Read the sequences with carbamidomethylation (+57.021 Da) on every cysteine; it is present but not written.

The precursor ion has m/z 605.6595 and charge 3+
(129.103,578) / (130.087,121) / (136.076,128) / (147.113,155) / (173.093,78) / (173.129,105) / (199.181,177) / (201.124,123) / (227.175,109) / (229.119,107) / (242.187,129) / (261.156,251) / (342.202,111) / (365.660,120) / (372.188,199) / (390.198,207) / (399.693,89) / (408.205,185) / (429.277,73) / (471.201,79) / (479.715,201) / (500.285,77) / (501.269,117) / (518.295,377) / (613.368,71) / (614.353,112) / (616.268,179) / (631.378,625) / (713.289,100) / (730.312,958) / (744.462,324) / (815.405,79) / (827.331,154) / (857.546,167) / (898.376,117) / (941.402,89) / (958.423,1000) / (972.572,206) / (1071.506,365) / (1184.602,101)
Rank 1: SQRDENIDLIIKENK
Match confidence: confident
Other contenders: none
Molecular formula: C76H131N23O28
Mass error: +1.8 ppm
Cleavages seen: 10 of 14
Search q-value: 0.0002
From protein: Dihydroorotase (pyrC, Q18C47)
Protein's organism: Clostridioides difficile
Measured neutral mass: 1813.957 Da
Peak annotations:
| m/z | ion |
|---|---|
| 129.10 | y1-18 |
| 130.09 | y1-17 |
| 147.11 | y1 |
| 199.18 | internal-LI-28 |
| 201.12 | internal-ID-28 |
| 227.18 | internal-LI |
| 229.12 | internal-ID |
| 242.19 | internal-IK |
| 261.16 | y2 |
| 342.20 | internal-IDL |
| 365.66 | b6^2+ |
| 372.19 | y3-18 |
| 390.20 | y3 |
| 429.28 | y7^2+ |
| 471.20 | b8-17^2+ |
| 479.72 | b8^2+ |
| 500.29 | y4-18 |
| 501.27 | y4-17 |
| 518.30 | y4 |
| 613.37 | y5-18 |
| 614.35 | y5-17 |
| 616.27 | b5 |
| 631.38 | y5 |
| 713.29 | b6-17 |
| 730.31 | b6 |
| 744.46 | y6 |
| 857.55 | y7 |
| 941.40 | b8-17 |
| 958.42 | b8 |
| 972.57 | y8 |
| 1071.51 | b9 |
| 1184.60 | b10 |

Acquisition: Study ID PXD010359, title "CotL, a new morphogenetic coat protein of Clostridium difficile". Organism: Clostridioides difficile 630. Conditions of this sample: strain: 630; material: spores; extract: total spore proteins, urea 8 M. Digestion of the proteins employed trypsin. Recorded with HCD fragmentation (instrument: Q Exactive HF).